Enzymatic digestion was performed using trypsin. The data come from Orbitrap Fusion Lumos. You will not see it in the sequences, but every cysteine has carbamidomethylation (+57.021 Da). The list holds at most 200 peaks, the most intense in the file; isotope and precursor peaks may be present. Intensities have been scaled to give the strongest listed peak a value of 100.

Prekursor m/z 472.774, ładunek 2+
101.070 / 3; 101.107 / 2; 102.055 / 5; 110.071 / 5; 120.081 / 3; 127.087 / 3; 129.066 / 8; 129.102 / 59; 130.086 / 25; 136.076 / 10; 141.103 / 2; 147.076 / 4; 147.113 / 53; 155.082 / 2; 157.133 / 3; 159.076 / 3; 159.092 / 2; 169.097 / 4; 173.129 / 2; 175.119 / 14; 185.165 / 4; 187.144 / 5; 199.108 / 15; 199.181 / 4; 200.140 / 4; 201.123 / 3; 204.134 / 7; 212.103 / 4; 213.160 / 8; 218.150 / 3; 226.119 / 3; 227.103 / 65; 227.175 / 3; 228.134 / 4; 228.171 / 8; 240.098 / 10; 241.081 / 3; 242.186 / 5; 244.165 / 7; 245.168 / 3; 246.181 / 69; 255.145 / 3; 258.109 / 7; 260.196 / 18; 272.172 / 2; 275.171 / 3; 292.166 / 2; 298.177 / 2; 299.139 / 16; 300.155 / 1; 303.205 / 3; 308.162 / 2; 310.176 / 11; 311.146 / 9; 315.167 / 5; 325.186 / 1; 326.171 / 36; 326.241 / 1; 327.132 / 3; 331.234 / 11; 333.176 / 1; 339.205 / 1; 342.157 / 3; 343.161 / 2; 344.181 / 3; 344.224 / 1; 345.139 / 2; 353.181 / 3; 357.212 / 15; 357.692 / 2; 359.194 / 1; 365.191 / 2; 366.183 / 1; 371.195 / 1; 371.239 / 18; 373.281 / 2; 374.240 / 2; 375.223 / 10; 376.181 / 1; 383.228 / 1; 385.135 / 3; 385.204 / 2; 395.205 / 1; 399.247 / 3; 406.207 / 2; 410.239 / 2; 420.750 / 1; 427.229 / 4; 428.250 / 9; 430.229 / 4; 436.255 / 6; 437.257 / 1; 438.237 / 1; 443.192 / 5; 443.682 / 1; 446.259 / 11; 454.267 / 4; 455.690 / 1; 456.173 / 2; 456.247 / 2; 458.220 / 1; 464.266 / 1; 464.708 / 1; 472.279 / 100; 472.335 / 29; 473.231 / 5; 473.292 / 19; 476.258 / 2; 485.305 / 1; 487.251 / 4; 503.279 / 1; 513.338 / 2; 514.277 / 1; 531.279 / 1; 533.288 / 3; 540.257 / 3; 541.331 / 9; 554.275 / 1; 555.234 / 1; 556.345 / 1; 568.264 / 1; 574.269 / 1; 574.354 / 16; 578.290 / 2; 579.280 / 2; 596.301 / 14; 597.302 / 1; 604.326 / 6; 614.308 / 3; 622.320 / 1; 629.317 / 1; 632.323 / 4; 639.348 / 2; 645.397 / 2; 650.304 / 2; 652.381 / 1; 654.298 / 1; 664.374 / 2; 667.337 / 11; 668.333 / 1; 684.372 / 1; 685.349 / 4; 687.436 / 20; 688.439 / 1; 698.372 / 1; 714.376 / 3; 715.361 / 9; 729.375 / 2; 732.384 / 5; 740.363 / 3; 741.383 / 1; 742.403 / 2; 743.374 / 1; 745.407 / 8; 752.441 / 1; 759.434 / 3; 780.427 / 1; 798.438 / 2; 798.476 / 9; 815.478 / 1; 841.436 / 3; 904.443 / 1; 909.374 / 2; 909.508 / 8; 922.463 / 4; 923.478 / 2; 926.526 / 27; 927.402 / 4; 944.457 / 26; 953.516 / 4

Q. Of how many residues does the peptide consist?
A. The peptide has 8 residues.

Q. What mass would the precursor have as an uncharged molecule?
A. The value is 943.533 Da, the product of (m/z − 1.00728) and 2.

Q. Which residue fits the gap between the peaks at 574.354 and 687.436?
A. The difference is 113.082, which corresponds to leucine or isoleucine (L/I), residue mass 113.084.

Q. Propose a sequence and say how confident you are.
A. {"EQLKDALK": "99%"}

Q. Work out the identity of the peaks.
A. 147.113 y1, 260.196 y2, 331.234 y3, 446.259 y4, 574.354 y5, 687.436 y6, 344.224 y6++, 258.109 b2, 371.195 b3, 614.308 b5, 685.349 b6, 798.438 b7, 129.102 y1-H2O, 130.086 y1-NH3, 242.186 y2-H2O, 428.250 y4-H2O, 556.345 y5-H2O, 798.476 y7-NH3, 399.247 y7-H2O++, 240.098 b2-H2O, 241.081 b2-NH3, 353.181 b3-H2O, 596.301 b5-H2O, 667.337 b6-H2O, 780.427 b7-H2O, 102.055 a1, 464.266 parent-NH3++, 300.155 int. DAL, 315.167 int. KDA, 357.212 int. LKD, 101.070 immonium Q, 101.107 immonium K, 597.302 b5-H2O M+1, 688.439 y6 M+1